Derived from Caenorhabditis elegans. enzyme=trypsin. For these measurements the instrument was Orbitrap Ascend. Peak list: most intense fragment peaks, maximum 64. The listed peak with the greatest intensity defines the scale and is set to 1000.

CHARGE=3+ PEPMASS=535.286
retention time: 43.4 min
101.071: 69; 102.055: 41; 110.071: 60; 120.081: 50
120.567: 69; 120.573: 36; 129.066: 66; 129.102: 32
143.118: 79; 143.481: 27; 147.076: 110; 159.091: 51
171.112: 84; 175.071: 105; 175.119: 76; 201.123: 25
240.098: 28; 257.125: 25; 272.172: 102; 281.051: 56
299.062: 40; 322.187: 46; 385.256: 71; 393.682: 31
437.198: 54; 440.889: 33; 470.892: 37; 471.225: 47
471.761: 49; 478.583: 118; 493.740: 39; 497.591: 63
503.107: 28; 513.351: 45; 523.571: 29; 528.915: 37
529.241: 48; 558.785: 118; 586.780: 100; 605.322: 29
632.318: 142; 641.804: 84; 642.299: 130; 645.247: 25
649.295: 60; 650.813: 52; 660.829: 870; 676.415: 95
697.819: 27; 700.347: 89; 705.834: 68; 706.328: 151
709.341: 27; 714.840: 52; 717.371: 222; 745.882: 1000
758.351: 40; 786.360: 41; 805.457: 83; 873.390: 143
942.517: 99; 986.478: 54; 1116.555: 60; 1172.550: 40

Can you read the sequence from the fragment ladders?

The 3+ precursor ion, m/z 535.286, has neutral mass 1602.836 Da.

Start at 19.018 (water plus a proton) and follow the y series from the C-terminus:
y1 175.119: +156.101 = R
y2 272.172: +97.053 = P
y3 385.256: +113.084 = L/I
y4 513.351: +128.095 = K
y5 676.415: +163.064 = Y
y6 805.457: +129.042 = E
y7 942.517: +137.060 = H
y ion 1116.555: +174.038 = a stretch of undetermined residues
From the last y ion up to MH+: 487.29 = a stretch of undetermined residues

Putting the steps together: {487.29}{174.038}HEYKLPR. This is not a full sequence. Each L may be isoleucine.

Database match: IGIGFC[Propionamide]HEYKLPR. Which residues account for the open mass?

The gap of 487.29 is IGIGF, calculated 487.279.
The gap of 174.038 is C[Propionamide], calculated 174.046.
The whole peptide comes to 1602.834 Da, against 1602.836 measured.

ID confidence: probable
Ions assigned: 102.055: Imm-E, 110.071: Imm-H, 120.081: Imm-F, 143.118: a2, 171.112: b2, 175.119: y1, 272.172: y2, 385.256: y3, 440.889: y10+++, 471.761: y7++, 478.583: y11+++, 497.591: y12+++, 513.351: y4, 558.785: y8++, 632.318: y9++, 660.829: y10++, 676.415: y5, 717.371: y11++, 745.882: y12++, 805.457: y6, 942.517: y7, 1116.555: y8